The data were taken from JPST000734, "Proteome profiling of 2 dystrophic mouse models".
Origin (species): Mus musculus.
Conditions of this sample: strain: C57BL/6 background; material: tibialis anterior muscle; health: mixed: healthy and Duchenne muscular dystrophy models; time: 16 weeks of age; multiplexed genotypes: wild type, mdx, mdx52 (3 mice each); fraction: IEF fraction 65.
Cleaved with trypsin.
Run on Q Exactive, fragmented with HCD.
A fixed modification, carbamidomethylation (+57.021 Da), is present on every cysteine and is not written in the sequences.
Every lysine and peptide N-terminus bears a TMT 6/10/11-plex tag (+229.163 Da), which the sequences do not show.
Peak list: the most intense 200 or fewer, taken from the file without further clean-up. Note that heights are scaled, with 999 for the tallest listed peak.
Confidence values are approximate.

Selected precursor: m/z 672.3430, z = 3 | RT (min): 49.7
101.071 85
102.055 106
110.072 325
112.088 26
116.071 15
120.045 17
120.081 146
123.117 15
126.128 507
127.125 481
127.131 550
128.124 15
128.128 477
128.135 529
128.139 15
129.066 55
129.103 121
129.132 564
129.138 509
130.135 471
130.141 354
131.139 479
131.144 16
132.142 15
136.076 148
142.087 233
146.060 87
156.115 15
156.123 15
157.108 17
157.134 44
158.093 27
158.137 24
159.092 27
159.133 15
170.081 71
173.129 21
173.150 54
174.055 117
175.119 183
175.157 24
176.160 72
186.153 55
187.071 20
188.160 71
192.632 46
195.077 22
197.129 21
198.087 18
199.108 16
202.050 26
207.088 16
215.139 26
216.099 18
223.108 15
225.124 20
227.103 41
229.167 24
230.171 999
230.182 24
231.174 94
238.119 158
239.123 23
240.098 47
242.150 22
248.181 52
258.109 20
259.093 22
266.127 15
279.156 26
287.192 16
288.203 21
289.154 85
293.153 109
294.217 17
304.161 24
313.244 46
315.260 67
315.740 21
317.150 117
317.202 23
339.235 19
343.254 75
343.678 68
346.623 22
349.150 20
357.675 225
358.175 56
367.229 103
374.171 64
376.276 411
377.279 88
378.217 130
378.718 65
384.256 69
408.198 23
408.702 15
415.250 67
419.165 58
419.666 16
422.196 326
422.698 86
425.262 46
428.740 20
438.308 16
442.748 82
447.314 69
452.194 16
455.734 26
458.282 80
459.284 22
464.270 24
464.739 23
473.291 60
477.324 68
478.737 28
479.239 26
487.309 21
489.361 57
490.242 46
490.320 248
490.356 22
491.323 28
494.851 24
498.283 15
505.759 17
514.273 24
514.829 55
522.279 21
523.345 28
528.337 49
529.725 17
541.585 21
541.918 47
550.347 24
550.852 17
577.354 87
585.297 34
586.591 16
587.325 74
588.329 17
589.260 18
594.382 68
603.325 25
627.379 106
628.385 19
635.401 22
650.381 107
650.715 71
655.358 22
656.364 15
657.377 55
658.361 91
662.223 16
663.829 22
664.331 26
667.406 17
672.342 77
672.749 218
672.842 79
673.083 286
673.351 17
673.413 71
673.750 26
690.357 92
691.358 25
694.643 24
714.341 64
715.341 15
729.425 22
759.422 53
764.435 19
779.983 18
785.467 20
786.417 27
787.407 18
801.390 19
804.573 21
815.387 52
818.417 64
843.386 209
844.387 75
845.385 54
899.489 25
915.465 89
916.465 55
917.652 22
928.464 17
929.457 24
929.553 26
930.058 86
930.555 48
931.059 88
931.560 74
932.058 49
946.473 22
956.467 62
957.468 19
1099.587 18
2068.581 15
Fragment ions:
175.12: y_1 +R
304.16: y_2 +E
490.24: y_3 +W
603.33: y_4 +L
690.36: y_5 +S
818.42: y_6 +Q
946.47: y_7 +Q
367.23: b_1 +H
585.30: b_2 +W[Dioxidation]
293.15: b_2^2+
714.34: b_3 +E
357.68: b_3^2+
843.39: b_4 +E
422.20: b_4^2+
956.47: b_5 +I
478.74: b_5^2+
157.11: y_1-18
158.09: y_1-17
801.39: y_6-17
928.46: y_7-18
464.74: y_7-18^2+
339.24: a_1
815.39: a_4
672.34: parent^3+
101.07: imm(Q)
102.06: imm(E)
110.07: imm(H)
112.09: imm(R-17)
159.09: imm(W)
230.17: tag ion
126.13: tag reporter
127.13: tag reporter
127.13: tag reporter
128.12: tag reporter
128.13: tag reporter
128.14: tag reporter
128.14: tag reporter
129.13: tag reporter
129.14: tag reporter
130.14: tag reporter
130.14: tag reporter
131.14: tag reporter
131.14: tag reporter
132.14: tag reporter M+1
231.17: tag ion M+1
358.18: b_3^2+ M+1
422.70: b_4^2+ M+1
479.24: b_5^2+ M+1
691.36: y_5 M+1
715.34: b_3 M+1
844.39: b_4 M+1
845.39: b_4 M+2
957.47: b_5 M+1
ID: HW[Dioxidation]EEILQQSLWER
Confidence in the match: probable
Mods: dioxidation on W2; Chemical formula: C88[13C]4H136N23[15N]O27; Monoisotopic mass: 2014.0111 Da; Precursor error: -2.0 ppm; Share of listed intensity explained: 54%; Cleavages seen: 12 of 12; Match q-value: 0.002; Residues whose order the peaks leave open: none